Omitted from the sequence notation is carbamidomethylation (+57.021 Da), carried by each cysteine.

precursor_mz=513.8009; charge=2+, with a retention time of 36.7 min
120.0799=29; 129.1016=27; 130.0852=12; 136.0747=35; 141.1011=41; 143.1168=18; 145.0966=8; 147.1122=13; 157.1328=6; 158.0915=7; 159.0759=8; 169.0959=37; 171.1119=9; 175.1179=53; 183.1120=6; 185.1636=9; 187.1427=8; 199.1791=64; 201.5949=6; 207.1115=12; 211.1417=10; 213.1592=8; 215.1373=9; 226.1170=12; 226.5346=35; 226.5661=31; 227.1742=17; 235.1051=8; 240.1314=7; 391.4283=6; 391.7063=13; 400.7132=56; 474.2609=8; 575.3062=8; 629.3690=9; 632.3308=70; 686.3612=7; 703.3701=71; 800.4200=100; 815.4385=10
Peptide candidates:
#1 LIPAGTGLER: 99%
Modified residues: none | Elemental formula: C45H79N13O14 | Order not fixed by the main ion series: G7-E9
Ions assigned: 141.1011 internal PA-CO, 143.1168 internal GL-CO, 158.0915 y1-NH3, 159.0759 internal GT, 169.0959 internal PA, 171.1119 internal GL, 175.1179 y1, 199.1791 a2, 211.1417 internal IP, 226.1170 internal PAG, 227.1742 b2, 391.7063 y8-H2O²⁺, 400.7132 y8²⁺, 474.2609 y4, 575.3062 y5, 632.3308 y6, 703.3701 y7, 800.4200 y8

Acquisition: Sample details: material: tomb wall material. Proteolysis was carried out with trypsin. Fragmentation: HCD; instrument: Orbitrap Exploris 480.